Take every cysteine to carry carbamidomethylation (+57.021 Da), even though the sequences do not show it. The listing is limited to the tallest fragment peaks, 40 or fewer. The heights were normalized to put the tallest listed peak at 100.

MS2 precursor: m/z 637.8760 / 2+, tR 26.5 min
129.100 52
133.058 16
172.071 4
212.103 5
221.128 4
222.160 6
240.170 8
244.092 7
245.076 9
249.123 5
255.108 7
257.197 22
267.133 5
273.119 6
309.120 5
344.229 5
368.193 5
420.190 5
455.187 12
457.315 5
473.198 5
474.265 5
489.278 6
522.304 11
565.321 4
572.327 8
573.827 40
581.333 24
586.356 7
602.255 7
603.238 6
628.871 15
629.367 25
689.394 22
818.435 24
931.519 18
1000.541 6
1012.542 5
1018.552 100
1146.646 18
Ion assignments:
489.278: y4
689.394: y6 +SI
818.435: y7 +E
931.519: y8 +L
1018.552: y9 +S
1146.646: y10 +K
573.827: y10 2+
257.197: b2 +KK
344.229: b3 +S
457.315: b4 +L
586.356: b5 +E
572.327: b10 2+
1000.541: y9-H2O
240.170: b2-NH3
628.871: parent-H2O 2+
629.367: parent-NH3 2+
Best hit: KKSLESINSRL
Confidence: confident, 99%
Elemental formula: C54H99N17O18; Calculated mass: 1273.7354 Da; Matched intensity: 60%; Bonds covered: 7 of 10; Neutral mass: 1273.737 Da; Specificity: one end was not made by the enzyme

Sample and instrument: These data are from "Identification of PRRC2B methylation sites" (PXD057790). Species of origin: Homo sapiens. Sample conditions: strain: HEK 293T; extract: chymotrypsin digest. Proteolytic enzyme: chymotrypsin. Acquisition: HCD on Q Exactive.